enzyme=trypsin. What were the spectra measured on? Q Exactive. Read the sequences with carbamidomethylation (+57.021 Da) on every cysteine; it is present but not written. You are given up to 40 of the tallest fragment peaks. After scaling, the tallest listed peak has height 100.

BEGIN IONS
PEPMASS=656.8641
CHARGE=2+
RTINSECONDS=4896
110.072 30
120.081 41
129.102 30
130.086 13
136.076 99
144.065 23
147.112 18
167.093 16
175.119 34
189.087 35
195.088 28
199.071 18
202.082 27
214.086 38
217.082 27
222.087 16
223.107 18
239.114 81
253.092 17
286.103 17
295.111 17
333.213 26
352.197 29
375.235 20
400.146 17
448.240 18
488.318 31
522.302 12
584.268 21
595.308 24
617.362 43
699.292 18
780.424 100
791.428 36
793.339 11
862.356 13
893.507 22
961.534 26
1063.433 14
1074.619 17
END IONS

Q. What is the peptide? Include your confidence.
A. THLGLPVFN(+0.98)SVK
Certainty: near certain

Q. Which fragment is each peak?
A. 147.112 y1 +K | 333.213 y3 +SV | 448.240 y4 +N(+0.98) | 595.308 y5 +F | 791.428 y7 +PV | 961.534 y9 +GL | 1074.619 y10 +L | 239.114 b2 +TH | 352.197 b3 +L | 522.302 b5 +GL | 129.102 y1-H2O | 130.086 y1-NH3 | 110.072 immonium H | 120.081 immonium F

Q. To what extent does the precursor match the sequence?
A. The m/z should be 656.8666 in theory, so the error is -3.8 ppm.

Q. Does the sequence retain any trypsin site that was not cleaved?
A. Count: 0.